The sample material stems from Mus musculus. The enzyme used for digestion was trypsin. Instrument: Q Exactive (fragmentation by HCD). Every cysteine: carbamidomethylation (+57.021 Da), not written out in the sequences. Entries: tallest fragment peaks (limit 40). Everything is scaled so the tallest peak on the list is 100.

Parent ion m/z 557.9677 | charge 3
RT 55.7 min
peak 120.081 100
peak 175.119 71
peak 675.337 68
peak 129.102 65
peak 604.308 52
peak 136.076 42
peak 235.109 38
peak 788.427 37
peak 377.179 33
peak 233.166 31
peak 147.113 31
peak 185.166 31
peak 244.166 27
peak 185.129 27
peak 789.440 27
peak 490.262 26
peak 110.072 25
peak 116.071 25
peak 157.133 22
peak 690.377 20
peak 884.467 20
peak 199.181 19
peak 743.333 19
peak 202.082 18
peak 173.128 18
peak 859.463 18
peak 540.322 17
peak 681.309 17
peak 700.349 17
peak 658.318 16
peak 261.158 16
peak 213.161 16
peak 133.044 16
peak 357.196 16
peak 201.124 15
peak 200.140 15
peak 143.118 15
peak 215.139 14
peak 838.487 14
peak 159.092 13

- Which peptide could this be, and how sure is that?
  LAQQVCLAIANISDR
How sure: 0.99

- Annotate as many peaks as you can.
    133.04 imm C(cam)
  157.13 a2
  175.12 y1
  185.13 b2
  377.18 y3
  490.26 y4
  604.31 y5
  658.32 y6-NH3
  675.34 y6
  700.35 b6
  788.43 y7
  859.46 y8
  884.47 b8

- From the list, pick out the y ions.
  y1, y3, y4, y5, y6, y7 and y8.

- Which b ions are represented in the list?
  b2, b6 and b8.

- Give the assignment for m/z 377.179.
  Assignment for m/z 377.179: y3, i.e. the last 3 residues (SDR), charge 1+.